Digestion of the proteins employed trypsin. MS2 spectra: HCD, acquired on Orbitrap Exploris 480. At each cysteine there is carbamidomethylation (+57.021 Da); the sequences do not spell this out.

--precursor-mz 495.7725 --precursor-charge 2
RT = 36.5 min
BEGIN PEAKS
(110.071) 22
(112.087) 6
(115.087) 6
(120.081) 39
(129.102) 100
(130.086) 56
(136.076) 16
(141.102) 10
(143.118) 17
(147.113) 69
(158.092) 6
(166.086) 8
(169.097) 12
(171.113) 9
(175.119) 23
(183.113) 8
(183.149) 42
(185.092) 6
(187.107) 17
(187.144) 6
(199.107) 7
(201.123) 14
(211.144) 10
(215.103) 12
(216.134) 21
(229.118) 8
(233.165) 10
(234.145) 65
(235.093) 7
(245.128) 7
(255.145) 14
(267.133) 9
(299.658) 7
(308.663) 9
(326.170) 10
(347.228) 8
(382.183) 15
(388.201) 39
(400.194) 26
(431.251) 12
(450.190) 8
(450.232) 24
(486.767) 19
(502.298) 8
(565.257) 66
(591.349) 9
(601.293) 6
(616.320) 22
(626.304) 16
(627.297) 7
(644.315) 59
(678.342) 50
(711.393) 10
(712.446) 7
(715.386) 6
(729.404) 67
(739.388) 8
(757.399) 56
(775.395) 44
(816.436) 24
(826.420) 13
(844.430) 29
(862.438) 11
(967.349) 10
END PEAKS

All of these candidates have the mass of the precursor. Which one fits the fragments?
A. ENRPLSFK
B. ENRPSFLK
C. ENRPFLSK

C - ENRPFLSK. How many b and y ions match? 5 for A, 5 for B and 9 for C.

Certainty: 99%
Peak identities: 129.102 -> y1-H2O | 147.113 -> y1 | 729.404 -> a6 | 234.145 -> y2 | 644.315 -> b5 | 130.086 -> y1-NH3 | 757.399 -> b6 | 120.081 -> imm(F) | 844.430 -> b7 | 400.194 -> b3 | 816.436 -> a7 | 616.320 -> a5 | 216.134 -> y2-H2O | 486.767 -> p-H2O++ | 626.304 -> b5-H2O | 382.183 -> b3-H2O | 826.420 -> b7-H2O | 431.251 -> y7++ | 591.349 -> y5 | 739.388 -> b6-H2O | 347.228 -> y3 | 112.087 -> imm(R-NH3)